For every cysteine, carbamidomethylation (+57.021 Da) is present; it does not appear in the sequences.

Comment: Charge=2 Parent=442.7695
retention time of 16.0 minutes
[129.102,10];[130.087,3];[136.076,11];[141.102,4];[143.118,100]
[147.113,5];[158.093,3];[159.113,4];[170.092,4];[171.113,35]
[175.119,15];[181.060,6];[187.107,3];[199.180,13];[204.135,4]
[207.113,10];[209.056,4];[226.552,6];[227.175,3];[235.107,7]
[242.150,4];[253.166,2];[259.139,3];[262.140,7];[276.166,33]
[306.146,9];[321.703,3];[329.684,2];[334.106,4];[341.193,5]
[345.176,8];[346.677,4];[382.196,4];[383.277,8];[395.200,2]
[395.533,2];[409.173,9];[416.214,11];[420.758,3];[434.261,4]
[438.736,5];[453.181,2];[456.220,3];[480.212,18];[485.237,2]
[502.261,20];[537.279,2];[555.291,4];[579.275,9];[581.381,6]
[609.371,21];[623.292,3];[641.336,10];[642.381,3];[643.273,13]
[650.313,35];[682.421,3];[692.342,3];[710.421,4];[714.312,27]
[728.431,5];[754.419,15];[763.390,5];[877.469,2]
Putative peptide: ILRPETR
Reliability: 85%
Mods: none
Error: +0.6 ppm
Share of listed intensity explained: 26%
Bonds covered: 4 of 6
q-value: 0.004
From protein: Phosphoesterase (CBS1_10060, A0ABX5QUK5)
Neutral mass: 883.524 Da
Stretches of unproven order: P4-E5
Peaks accounted for: 158.093 = y1-17 | 175.119 = y1 | 199.180 = a2 | 227.175 = b2 | 259.139 = y2-17 | 276.166 = y2 | 329.684 = y5^2+ | 383.277 = b3 | 434.261 = prec-17^2+ | 485.237 = y4-17 | 502.261 = y4 | 609.371 = b5 | 641.336 = y5-17 | 682.421 = a6 | 710.421 = b6 | 754.419 = y6-17

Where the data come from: The sample comes from Fervidobacterium changbaicum. Sample details: strain: CBS-1; genome: CP026721. Cleavage enzyme: trypsin. Note that the instrument was Orbitrap Exploris 480.